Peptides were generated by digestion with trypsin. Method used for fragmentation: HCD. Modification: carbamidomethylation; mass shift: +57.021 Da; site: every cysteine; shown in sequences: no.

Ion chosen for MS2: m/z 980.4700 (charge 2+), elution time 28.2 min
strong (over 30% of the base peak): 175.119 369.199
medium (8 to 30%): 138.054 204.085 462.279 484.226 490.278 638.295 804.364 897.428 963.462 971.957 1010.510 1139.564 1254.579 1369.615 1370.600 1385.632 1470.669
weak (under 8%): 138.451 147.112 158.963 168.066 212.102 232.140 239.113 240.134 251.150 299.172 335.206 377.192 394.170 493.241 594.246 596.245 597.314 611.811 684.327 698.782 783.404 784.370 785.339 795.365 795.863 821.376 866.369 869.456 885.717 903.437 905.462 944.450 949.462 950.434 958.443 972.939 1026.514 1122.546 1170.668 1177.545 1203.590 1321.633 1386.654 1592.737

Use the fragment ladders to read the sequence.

The precursor ion (m/z 980.4700, charge 2+) has a neutral mass of 1958.925 Da.

In the y series, reading runs from the C-terminus and begins at water plus a proton (19.018):
y1 175.119: +156.101 = R
y2 232.140: +57.021 = G
y3 369.199: +137.059 = H
y4 484.226: +115.027 = D
y5 597.314: +113.088 = L/I
y6 783.404: +186.090 = W
y7 897.428: +114.024 = N
y8 1010.510: +113.082 = L/I
y9 1139.564: +129.054 = E
y10 1254.579: +115.015 = D
y11 1369.615: +115.036 = D
y12 1470.669: +101.054 = T
Last y ion to MH+: 489.26 = residues left unassigned

With a proton (1.007) as the starting point, the b ladder from the N-terminus reads:
b 240.134: +239.127 = residues left unassigned
b 490.278: +250.144 = possibly H + L/I (order not shown)
b 821.376: +331.098 = residues left unassigned
b 950.434: +129.058 = E
b 1177.545: +227.111 = possibly L/I + N, or Q + V (order not shown)

What the steps support is [239.127][250.144]TDDELNWLDHGR; they leave the rest open. L = Leu or Ile.

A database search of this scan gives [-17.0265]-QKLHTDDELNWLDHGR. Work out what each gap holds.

[-17.0265]-QK weighs 239.127, for the gap of 239.127.
LH weighs 250.143, for the gap of 250.144.
Total: 1958.923 Da calculated, 1958.925 Da from the precursor.

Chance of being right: 0.99
Matched peaks: y3 = 369.199, y1 = 175.119, y12 = 1470.669, a4 = 462.279, b4 = 490.278, precursor-17(2+) = 971.957, y4 = 484.226, y11 = 1369.615, y7 = 897.428, y10 = 1254.579, y13(2+) = 804.364, y8 = 1010.510, y9 = 1139.564, b10 = 1177.545, y13-17(2+) = 795.863, int LH = 251.150, y2 = 232.140, b3-18 = 335.206, b8 = 950.434, y13-18(2+) = 795.365, y5 = 597.314, b2 = 240.134, int HT = 239.113, y9-17 = 1122.546, b7 = 821.376, y6 = 783.404